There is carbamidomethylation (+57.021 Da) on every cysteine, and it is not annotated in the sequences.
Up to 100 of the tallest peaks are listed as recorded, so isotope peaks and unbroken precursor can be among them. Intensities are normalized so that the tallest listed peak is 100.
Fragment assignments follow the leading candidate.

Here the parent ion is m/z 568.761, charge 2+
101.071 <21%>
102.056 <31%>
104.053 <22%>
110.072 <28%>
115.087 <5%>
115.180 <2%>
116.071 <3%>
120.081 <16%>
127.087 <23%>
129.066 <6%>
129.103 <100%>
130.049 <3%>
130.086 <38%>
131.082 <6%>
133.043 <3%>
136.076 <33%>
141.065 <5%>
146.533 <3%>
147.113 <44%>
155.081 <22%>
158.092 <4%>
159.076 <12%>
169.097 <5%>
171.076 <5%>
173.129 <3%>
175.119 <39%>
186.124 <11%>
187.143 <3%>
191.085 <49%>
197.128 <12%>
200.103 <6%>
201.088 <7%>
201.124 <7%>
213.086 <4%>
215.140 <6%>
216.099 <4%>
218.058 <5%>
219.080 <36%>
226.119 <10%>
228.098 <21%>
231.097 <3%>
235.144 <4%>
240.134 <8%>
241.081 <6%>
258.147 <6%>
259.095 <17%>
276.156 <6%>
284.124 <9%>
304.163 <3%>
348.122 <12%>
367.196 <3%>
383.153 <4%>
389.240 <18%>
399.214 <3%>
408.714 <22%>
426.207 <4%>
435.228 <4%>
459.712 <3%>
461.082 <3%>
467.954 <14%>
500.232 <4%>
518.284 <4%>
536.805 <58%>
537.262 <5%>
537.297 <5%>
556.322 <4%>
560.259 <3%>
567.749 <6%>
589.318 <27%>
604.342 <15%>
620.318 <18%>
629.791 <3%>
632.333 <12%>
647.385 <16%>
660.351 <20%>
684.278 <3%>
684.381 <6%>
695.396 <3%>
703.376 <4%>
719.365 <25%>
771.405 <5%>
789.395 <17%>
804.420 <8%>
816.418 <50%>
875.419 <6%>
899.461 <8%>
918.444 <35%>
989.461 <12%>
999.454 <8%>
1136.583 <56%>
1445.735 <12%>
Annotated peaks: y1 +K = 147.113 | y2 +E = 276.156 | y3 +L = 389.240 | y4 +E = 518.284 | y5 +A = 589.318 | y6 +A = 660.351 | y7 +E = 789.395 | y8 +E = 918.444 | y9 +A = 989.461 | b2 +M(ox)A = 219.080 | b3 +E = 348.122 | y1-18 = 129.103 | y1-17 = 130.086 | y2-18 = 258.147 | b2-64 = 155.081 | b3-64 = 284.124 | a2 = 191.085 | imm. E = 102.056 | imm. M = 104.053
Rank 1: M(ox)AEEAAELEK 99%
PTMs: oxidation on M1
Calculated mass: 1135.5067 Da
Cleavages seen: 9 of 9
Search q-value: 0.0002
Source protein: ATP synthase subunit beta, mitochondrial (Tb427.03.1380, Q9GPE9)
Location: 499-508
Organism: Trypanosoma brucei
Precursor neutral mass: 1135.507 Da

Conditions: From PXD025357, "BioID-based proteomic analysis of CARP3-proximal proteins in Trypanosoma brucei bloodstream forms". The sample originates from Trypanosoma brucei. The sample: material: cells; time: bloodstream form. Proteins were subjected to digestion with trypsin. Instrument used: Q Exactive. These are deconvoluted peaks, so an ion of higher charge, the precursor included, can appear at its 1+ m/z.